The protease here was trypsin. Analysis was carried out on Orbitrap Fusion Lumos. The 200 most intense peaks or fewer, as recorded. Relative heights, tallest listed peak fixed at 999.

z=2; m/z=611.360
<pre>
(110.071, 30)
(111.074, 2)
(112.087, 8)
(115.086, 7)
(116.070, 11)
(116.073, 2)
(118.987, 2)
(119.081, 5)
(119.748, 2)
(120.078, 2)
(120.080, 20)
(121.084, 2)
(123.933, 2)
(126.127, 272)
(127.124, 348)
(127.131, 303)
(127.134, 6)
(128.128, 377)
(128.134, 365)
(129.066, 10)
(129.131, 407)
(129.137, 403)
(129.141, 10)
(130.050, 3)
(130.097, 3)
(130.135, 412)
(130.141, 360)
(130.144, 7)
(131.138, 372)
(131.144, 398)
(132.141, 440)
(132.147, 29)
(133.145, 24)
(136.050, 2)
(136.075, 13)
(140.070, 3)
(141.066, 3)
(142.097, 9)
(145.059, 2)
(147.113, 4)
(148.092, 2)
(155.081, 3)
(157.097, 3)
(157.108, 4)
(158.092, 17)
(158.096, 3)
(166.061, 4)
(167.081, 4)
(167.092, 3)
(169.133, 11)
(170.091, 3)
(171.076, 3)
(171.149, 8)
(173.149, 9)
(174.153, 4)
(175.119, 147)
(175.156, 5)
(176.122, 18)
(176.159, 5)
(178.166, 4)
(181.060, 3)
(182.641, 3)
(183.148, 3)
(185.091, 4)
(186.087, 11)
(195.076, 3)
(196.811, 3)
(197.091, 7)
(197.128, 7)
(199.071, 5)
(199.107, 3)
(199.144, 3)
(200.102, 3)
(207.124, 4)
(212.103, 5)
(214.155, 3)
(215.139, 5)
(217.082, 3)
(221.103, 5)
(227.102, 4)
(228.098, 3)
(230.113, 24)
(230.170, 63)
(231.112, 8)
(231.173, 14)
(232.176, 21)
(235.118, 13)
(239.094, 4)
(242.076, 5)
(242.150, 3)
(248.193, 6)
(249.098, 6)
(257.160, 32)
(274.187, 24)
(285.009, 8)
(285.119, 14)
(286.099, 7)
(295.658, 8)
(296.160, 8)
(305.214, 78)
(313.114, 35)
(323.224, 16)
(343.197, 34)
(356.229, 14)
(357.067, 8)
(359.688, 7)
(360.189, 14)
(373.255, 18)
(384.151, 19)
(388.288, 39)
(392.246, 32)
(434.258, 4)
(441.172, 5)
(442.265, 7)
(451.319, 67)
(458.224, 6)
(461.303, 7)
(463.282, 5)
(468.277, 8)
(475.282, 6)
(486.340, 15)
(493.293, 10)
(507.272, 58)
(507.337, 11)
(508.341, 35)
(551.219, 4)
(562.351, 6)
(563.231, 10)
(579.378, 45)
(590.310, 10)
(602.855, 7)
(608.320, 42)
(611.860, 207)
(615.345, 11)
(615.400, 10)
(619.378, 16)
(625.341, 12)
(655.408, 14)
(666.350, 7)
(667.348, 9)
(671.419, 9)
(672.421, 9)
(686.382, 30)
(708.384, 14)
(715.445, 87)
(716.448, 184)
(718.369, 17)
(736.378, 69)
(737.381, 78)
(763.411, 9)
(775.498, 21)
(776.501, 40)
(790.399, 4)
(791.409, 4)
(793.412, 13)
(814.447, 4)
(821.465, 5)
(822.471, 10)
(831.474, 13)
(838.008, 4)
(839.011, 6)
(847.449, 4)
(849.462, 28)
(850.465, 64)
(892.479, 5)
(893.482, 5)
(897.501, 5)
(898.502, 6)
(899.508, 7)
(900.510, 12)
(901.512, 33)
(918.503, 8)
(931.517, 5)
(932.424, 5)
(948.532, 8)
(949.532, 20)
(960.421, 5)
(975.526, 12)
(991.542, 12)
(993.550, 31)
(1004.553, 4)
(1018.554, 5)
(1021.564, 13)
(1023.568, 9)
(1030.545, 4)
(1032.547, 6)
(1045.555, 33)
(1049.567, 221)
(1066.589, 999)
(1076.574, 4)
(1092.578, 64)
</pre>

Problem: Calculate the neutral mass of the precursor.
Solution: 1220.705 Da, the result of (m/z minus 1.00728) times 2.

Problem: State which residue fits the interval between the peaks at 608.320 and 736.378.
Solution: With a residue mass of 128.059, glutamine (Q) matches the gap of 128.058.

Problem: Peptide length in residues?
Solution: 8 residues in total.

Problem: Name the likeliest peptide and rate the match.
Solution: (+304.21)-SDTQLVVR
Posterior probability: 99%

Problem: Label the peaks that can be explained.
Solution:
132.141  tag reporter
130.135  tag reporter
129.131  tag reporter
129.137  tag reporter
131.144  tag reporter
128.128  tag reporter
131.138  tag reporter
128.134  tag reporter
130.141  tag reporter
127.124  tag reporter
127.131  tag reporter
126.127  tag reporter
175.119  y1
715.445  y6
305.214  tag ion
736.378  b4
507.272  b2
608.320  b3
257.160  y2-NH3
392.246  b1
132.147  tag reporter
849.462  b5
274.187  y2
133.145  tag reporter
373.255  y3
176.122  y1 isotope
158.092  y1-NH3
718.369  b4-H2O
486.340  y4
356.229  y3-NH3
708.384  a4
590.310  b3-H2O
129.141  tag reporter
948.532  b6
112.087  immonium R-NH3
130.144  tag reporter
127.134  tag reporter
821.465  a5
157.108  y1-H2O

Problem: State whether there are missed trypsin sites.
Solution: Zero.

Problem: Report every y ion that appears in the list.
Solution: y1, y2, y3, y4 and y6.